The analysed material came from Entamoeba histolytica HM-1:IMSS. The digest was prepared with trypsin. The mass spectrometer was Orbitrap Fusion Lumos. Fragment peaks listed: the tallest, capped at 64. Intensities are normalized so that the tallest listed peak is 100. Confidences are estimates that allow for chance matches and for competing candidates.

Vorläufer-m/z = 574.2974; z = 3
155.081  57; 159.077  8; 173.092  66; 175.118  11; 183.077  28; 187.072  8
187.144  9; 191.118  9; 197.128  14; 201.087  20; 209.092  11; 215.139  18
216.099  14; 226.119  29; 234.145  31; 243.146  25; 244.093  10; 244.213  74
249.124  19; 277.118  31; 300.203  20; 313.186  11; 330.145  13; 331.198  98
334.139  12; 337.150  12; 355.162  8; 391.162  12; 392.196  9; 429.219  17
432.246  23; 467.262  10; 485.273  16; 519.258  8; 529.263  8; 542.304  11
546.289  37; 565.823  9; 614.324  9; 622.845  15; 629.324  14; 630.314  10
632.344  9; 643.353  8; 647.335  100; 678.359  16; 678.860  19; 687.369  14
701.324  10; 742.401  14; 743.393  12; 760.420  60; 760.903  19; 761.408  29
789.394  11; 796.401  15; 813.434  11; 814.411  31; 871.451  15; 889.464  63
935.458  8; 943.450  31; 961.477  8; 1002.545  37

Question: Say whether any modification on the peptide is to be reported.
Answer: No reportable modification.

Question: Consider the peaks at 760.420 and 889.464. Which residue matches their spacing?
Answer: The gap amounts to 129.044; the matching residue is glutamate (E) at residue mass 129.043.

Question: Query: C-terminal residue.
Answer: That is lysine (K).

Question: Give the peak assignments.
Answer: 234.145 (y2), 331.198 (y3), 432.246 (y4), 546.289 (y5), 647.335 (y6), 760.420 (y7), 889.464 (y8), 1002.545 (y9), 565.823 (y10++), 622.845 (y11++), 687.369 (y12++), 760.903 (y13++), 201.087 (b2), 313.186 (y3-H2O), 529.263 (y5-NH3), 629.324 (y6-H2O), 630.314 (y6-NH3), 743.393 (y7-NH3), 871.451 (y8-H2O), 678.359 (y12-H2O++), 678.860 (y12-NH3++), 183.077 (b2-H2O), 330.145 (b3-H2O), 701.324 (b6-H2O), 814.411 (b7-H2O), 943.450 (b8-H2O), 173.092 (a2), 187.144 (int. IT-CO), 197.128 (int. IT-H2O), 215.139 (int. IT), 216.099 (int. TN), 243.146 (int. NK), 244.093 (int. EN), 249.124 (int. FE-CO), 277.118 (int. FE), 391.162 (int. FEN), 485.273 (int. ENKL), 519.258 (int. FENK), 761.408 (y13++ 13C)

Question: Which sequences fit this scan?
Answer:
- EAFENKLEITNTPSK 0.99

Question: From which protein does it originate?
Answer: Uncharacterized protein (EHI_020350, C4M7U7), residues 5 to 19.

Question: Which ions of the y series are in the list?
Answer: y2, y3, y4, y5, y6, y7, y8, y9, y10, y11, y12 and y13.